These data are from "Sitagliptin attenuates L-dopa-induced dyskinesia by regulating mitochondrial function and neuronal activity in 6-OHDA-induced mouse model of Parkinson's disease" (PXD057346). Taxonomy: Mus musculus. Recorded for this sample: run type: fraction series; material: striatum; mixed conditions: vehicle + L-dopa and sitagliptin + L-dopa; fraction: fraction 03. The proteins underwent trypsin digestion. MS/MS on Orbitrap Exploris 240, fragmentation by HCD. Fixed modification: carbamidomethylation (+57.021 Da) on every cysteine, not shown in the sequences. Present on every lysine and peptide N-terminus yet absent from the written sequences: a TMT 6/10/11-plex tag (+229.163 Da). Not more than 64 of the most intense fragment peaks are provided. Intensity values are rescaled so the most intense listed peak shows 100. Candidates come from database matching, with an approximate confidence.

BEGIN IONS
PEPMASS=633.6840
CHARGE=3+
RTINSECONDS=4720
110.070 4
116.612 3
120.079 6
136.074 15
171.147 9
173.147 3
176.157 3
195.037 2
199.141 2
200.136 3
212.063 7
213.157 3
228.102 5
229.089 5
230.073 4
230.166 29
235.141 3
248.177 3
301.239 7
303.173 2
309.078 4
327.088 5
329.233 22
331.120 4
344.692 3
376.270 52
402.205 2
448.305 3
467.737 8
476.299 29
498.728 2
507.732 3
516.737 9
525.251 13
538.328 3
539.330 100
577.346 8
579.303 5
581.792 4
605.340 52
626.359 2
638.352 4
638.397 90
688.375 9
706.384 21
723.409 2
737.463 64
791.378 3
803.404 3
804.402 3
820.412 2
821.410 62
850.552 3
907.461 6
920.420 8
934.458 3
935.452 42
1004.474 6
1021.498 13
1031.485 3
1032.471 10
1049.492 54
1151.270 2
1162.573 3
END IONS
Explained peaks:
120.079 → imm. F
136.074 → imm. Y
171.147 → internal VV-28
199.141 → internal VV
213.157 → internal IV
229.089 → internal NN
230.073 → internal DN
230.166 → tag ion
301.239 → a1
329.233 → b1
331.120 → internal TDN
376.270 → y1
448.305 → a2
476.299 → b2
539.330 → y2
577.346 → a3
605.340 → b3
638.397 → y3
688.375 → b4-18
706.384 → b4
737.463 → y4
803.404 → b5-18
821.410 → b5
850.552 → y5
907.461 → a6
935.452 → b6
1021.498 → a7
1031.485 → b7-18
1032.471 → b7-17
1049.492 → b7
1162.573 → b8
First choice: VFETDNNIVVYK (0.99)
Modified residues: only the fixed ones | Monoisotopic mass: 1898.0555 Da | Intensity explained: 84% | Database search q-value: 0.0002 | Protein's organism: Mus musculus | Order not fixed by the main ion series: none